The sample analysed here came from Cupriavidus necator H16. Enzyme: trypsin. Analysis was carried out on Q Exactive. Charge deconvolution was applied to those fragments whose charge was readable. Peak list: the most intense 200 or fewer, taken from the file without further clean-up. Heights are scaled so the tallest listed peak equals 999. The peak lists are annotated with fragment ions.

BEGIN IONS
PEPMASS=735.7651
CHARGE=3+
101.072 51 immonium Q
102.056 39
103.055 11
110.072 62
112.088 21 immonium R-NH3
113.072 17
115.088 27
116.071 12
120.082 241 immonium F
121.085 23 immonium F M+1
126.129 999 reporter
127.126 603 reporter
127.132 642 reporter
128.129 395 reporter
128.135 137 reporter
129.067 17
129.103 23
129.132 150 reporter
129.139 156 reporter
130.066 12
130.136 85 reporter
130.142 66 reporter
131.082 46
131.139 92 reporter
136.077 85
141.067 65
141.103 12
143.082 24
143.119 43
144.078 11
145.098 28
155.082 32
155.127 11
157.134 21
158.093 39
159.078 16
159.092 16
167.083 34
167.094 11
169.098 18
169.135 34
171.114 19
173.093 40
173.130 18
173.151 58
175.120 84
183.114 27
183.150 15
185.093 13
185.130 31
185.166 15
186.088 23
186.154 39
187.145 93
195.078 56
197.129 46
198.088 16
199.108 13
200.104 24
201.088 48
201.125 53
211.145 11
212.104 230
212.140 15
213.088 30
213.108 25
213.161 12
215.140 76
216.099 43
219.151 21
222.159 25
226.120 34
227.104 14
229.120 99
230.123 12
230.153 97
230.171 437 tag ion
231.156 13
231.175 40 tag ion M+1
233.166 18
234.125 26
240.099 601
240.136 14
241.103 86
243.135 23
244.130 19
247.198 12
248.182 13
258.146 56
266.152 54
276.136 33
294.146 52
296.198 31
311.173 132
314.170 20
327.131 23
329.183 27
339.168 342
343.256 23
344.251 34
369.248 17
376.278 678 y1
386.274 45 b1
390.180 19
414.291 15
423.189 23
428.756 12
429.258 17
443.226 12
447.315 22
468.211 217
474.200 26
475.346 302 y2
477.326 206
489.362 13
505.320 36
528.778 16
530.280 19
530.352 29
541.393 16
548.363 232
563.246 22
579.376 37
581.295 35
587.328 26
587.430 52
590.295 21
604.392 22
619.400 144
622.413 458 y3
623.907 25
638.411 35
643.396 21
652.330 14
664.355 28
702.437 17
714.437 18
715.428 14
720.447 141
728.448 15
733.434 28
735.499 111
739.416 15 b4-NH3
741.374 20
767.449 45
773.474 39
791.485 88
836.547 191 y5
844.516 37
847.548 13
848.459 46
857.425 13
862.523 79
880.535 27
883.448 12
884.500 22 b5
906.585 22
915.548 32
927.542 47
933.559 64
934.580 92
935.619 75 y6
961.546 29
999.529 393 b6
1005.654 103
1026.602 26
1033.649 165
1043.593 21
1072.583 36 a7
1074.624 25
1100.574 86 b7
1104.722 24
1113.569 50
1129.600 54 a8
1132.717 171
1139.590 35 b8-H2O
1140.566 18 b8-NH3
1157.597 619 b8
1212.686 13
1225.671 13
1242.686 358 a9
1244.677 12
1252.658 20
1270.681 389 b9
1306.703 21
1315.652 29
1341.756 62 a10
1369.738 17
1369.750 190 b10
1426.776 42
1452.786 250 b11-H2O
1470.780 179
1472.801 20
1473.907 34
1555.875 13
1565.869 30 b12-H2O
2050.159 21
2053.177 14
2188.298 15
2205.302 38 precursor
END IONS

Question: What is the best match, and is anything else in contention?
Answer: [TMT6plex]-RPIC[Carbamidomethyl]QDTGIVTIFVK[TMT6plex]
P(correct): 99%
Lower-ranked matches: -

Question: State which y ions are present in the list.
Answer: y1, y2, y3, y5 and y6.

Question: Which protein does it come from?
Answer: Fumarate hydratase class I (fumA, Q0K8Q6), residues 63 to 77.

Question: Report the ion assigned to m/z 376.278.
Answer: For m/z 376.278, the assignment is y1: the last residue (K), charge 1+.

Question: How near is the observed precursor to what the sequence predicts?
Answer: We calculate m/z 735.7658, so the error is -1.0 ppm.